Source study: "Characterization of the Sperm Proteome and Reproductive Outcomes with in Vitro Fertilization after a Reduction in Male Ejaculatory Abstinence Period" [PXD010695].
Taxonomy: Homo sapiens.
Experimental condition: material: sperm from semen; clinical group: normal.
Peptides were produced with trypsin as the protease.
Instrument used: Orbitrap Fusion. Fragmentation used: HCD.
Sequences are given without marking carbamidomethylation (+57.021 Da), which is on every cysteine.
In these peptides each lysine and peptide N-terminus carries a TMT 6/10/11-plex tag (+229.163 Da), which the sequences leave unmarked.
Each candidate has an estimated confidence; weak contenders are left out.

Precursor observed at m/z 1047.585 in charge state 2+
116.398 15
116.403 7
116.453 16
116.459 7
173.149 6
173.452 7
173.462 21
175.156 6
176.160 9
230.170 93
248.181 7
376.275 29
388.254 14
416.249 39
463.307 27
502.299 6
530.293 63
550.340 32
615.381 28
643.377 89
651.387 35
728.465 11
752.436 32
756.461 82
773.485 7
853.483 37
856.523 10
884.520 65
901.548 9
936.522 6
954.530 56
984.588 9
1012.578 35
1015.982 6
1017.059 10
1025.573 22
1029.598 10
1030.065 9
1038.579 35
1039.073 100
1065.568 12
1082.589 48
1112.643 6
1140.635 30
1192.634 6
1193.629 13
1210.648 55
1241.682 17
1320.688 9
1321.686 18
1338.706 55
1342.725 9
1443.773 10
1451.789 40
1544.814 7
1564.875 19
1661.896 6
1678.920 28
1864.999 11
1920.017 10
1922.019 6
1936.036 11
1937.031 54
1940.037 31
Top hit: WNLLQQQTTTTSSK
Confidence: near certain, 99%
Close rivals: nothing close
Modified residues: only the fixed ones | Share of listed intensity explained: 82% | Bonds covered: 13 of 13 | Protein: Keratin, type II cytoskeletal 4 (KRT4, P19013) | Organism: Homo sapiens
Peak annotations:
  230.170 cleaved tag
  376.275 y1+
  388.254 a1+
  416.249 b1+
  463.307 y2+
  502.299 a2+
  530.293 b2+
  550.340 y3+
  615.381 a3+
  643.377 b3+
  651.387 y4+
  728.465 a4+
  752.436 y5+
  756.461 b4+
  853.483 y6+
  856.523 a5+
  884.520 b5+
  936.522 y7-H2O+
  954.530 y7+
  984.588 a6+
  1012.578 b6+
  1038.579 p-H2O++
  1039.073 p-NH3++
  1065.568 y8-NH3+
  1082.589 y8+
  1112.643 a7+
  1140.635 b7+
  1192.634 y9-H2O+
  1193.629 y9-NH3+
  1210.648 y9+
  1241.682 b8+
  1320.688 y10-H2O+
  1321.686 y10-NH3+
  1338.706 y10+
  1342.725 b9+
  1443.773 b10+
  1451.789 y11+
  1544.814 b11+
  1564.875 y12+
  1661.896 y13-NH3+
  1678.920 y13+